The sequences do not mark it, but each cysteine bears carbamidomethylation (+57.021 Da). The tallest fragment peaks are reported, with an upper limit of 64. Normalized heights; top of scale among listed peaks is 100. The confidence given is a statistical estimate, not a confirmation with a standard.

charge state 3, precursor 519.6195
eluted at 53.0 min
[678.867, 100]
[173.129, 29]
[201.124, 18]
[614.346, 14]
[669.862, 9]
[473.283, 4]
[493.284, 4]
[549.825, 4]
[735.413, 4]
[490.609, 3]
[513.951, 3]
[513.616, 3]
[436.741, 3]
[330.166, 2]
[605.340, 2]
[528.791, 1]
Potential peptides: {"SLEELLHYVGQLR": "99%"}
Modified residues: none
Calculated mass: 1555.8358 Da
Precursor error: +0.5 ppm
Labelled peaks: {"y4": 473.283, "y6": 735.413, "y7++": 436.741, "y8++": 493.284, "y9++": 549.825, "y10++": 614.346, "y11++": 678.867, "y12+++": 490.609, "b2": 201.124, "b3": 330.166, "y10-H2O++": 605.340, "y11-H2O++": 669.862, "a2": 173.129, "precursor-H2O+++": 513.616, "precursor-H2O+++ iso1": 513.951}

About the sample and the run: The sample: run type: standard. Peptide fragmentation: HCD. No biological sample was used; the peptides were synthesised.